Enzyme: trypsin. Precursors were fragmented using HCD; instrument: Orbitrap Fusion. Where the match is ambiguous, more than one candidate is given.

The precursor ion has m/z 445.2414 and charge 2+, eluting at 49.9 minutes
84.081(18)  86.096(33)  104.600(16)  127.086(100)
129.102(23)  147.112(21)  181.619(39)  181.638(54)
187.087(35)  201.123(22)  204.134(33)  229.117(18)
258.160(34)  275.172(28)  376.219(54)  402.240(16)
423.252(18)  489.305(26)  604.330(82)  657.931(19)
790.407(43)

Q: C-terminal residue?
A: Lysine (K).

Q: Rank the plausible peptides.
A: VWDLTAGK
Posterior probability: 0.99
Lower-ranked matches: nothing close

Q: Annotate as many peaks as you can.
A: 84.081 = immonium K-NH3, 86.096 = immonium L/I, 129.102 = y1-H2O, 147.112 = y1, 201.123 = internal DL-CO, 204.134 = y2, 229.117 = internal DL, 258.160 = a2, 275.172 = y3, 376.219 = y4, 489.305 = y5, 604.330 = y6, 790.407 = y7

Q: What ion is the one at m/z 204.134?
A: That peak, m/z 204.134, is y2: the last 2 residues (GK), charge 1+.

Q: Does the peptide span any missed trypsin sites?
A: No missed cleavages.

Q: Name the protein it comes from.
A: Katanin p80 WD40 repeat-containing subunit B1 homolog KTN80.1 (KTN80.1, A0A1P8AW69), residues 168 to 175 (other genes whose proteins hold it: 18).